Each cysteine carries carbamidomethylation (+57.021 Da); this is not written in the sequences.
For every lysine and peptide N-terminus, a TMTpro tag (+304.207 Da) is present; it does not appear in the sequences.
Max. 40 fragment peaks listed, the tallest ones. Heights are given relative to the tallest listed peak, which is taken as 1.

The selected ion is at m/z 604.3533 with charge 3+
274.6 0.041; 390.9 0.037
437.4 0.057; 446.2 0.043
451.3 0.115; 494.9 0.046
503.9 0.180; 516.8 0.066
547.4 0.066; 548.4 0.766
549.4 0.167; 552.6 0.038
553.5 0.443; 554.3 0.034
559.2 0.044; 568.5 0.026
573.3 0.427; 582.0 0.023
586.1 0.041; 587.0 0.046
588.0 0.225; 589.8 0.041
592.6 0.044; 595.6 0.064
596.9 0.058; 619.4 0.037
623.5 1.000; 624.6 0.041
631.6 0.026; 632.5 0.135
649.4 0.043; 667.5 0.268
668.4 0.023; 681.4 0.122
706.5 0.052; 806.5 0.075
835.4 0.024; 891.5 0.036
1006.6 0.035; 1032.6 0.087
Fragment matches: 623.5 b10-H2O(2+), 548.4 y2, 553.5 b8(2+), 588.0 b9-H2O(2+), 503.9 b7(2+), 549.4 y2 iso1, 632.5 b10(2+), 451.3 y1, 596.9 b9(2+), 437.4 b6-H2O(2+), 706.5 y4, 494.9 b7-H2O(2+), 446.2 b6(2+), 619.4 y3, 891.5 b6, 1006.6 b7
Peptide candidates:
1) SIEASVDVSAPK (99%)
Chemical formula: C67[13C]14H137N15[15N]4O26 | Monoisotopic mass: 1810.0333 Da | Share of listed intensity explained: 66% | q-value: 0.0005 | Protein: Protein AHNAK2 (AHNAK2, Q8IVF2) | Neutral mass: 1810.038 Da | Order not fixed by the main ion series: S1-V6

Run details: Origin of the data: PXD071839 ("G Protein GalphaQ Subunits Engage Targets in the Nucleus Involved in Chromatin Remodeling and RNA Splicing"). The sample derives from Homo sapiens. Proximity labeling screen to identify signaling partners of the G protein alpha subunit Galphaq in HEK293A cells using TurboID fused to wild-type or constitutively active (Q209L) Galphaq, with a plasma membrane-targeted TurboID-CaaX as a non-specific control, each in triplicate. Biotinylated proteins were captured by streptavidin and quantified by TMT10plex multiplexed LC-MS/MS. Proteins were subjected to digestion with trypsin. Which instrument and fragmentation? Orbitrap Fusion and CID. Fragment tolerance: 0.5 m/z.